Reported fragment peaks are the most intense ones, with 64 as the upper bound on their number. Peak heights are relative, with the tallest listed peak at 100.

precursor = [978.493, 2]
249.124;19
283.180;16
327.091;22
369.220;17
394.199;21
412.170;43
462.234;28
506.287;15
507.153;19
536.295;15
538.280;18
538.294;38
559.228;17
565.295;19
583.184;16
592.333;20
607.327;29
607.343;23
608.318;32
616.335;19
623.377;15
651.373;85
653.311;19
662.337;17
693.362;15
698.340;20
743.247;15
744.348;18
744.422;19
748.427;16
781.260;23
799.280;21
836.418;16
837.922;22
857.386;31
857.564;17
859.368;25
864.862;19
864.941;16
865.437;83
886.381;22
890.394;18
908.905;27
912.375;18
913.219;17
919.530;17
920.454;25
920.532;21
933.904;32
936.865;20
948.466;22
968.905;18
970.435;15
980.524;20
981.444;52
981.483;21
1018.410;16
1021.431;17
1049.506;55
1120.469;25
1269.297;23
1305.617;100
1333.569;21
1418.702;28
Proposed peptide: VQGPGVLPGLDSESASSSIR [probable]
Formula: C82H138N24O31
Share of listed intensity explained: 21%
Measured neutral mass: 1954.971 Da
Order not fixed by the main ion series: V1-Q2, G3-V6, G9-R20
Identified fragments: y13 = 1305.617 | y13^2 = 653.311 | y14 = 1418.702 | y18^2 = 864.941 | b6 = 538.294 | b7 = 651.373 | b8 = 748.427 | y10-NH3 = 1021.431 | y19-NH3^2 = 920.454

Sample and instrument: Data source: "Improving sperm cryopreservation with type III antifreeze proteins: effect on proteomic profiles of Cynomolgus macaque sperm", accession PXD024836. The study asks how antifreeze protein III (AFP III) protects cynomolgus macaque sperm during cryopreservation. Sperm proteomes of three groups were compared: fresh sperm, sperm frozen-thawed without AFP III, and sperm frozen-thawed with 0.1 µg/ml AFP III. The digestion used trypsin. Acquired on timsTOF Pro.